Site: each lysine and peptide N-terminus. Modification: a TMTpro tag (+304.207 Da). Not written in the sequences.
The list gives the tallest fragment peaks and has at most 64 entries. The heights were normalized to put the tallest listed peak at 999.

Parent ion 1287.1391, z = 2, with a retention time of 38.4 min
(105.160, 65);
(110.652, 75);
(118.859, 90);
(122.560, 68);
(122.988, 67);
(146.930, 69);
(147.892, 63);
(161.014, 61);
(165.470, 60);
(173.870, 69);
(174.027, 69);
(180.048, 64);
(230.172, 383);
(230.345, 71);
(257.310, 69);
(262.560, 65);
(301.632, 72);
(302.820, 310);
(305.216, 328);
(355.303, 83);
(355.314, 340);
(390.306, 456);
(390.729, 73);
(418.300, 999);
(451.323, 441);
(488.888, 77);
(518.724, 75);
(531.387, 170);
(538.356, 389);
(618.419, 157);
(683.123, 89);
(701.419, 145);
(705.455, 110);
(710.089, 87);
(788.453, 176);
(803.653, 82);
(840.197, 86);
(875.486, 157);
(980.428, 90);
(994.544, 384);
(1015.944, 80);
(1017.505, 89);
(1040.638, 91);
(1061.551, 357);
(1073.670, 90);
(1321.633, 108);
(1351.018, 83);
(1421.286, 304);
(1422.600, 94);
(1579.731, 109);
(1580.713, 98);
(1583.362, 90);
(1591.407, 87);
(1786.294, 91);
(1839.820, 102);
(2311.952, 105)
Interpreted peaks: 418.300 = b1 | 390.306 = a1 | 451.323 = y1 | 538.356 = y2 | 994.544 = b7 | 1061.551 = y7 | 305.216 = intact tag | 788.453 = y4 | 531.387 = b2 | 618.419 = b3 | 875.486 = y5 | 701.419 = y3 | 705.455 = b4 | 1579.731 = y12 | 1321.633 = y9
Call: IISSSSDGSNMEGESSYSK - 99%
Mods: only the fixed ones; Molecular formula: C94[13C]14H175N23[15N]4O42S; Matched intensity: 51%; Bonds covered: 12 of 18; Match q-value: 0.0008; Source protein: Seminal vesicle secretory protein 4 (Svs4, P18419); Protein positions: 83-101; Taxon: Mus musculus; Residues whose order the peaks leave open: S5-D7, G8-N10, M11-E12, G13-E14

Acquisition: Sample species: Mus musculus. Tissue fractions run on short SDS gels, in-gel trypsin digestion, 18-plex TMT labeling, pooling, basic pH reverse phase fractionation; nano C18 90 min gradient, Q Exactive HF data-dependent HCD MS/MS. Conditions of this sample: run type: fraction series; material: white adipose tissue; fraction: basic pH reverse phase fraction 26. Digested with trypsin. Which instrument and fragmentation? Q Exactive HF and HCD.